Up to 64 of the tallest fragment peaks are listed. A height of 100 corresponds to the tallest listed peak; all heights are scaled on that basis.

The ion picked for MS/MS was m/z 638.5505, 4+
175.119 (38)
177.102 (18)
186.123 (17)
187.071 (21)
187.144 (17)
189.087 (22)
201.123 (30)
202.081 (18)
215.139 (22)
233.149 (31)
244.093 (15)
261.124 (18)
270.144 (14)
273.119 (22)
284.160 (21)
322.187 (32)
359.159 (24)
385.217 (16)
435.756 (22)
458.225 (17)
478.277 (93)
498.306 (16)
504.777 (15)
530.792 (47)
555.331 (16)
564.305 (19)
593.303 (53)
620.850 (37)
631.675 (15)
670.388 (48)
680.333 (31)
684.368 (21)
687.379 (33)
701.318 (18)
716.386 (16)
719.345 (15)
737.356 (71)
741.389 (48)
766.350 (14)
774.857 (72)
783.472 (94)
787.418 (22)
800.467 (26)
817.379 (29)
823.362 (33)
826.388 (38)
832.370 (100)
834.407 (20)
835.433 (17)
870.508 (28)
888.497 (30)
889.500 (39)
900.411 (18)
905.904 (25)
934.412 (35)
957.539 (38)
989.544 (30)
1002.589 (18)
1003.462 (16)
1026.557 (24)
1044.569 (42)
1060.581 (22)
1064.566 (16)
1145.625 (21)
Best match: (+57.02)-KAQLGEGFDFDRETYGSDGVFR
Reliability: 55%
Other candidates: K(+57.02)AQLGEGFDFDRETYGSDGVFR, probability 35%
The site of the modification is ambiguous.
Precursor neutral mass: 2550.173 Da
Peak annotations (top candidate): 175.119 = y1 | 186.123 = b1 | 187.071 = internal GE | 244.093 = internal GEG | 322.187 = y2 | 359.159 = internal SDGV | 385.217 = b3 | 478.277 = y4 | 498.306 = b4 | 593.303 = y5 | 680.333 = y6 | 684.368 = b6 | 701.318 = y12²⁺ | 719.345 = y7-H2O | 737.356 = y7 | 741.389 = b7 | 766.350 = y13-NH3²⁺ | 774.857 = y13²⁺ | 817.379 = b14-H2O²⁺ | 823.362 = y14-H2O²⁺ | 826.388 = b14²⁺ | 832.370 = y14²⁺ | 905.904 = y15²⁺ | 934.412 = y16²⁺

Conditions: Experimental condition: organism: Synechococcus; treatment: uninfected. Digestion of the proteins employed trypsin. MS/MS on Q Exactive, fragmentation by HCD.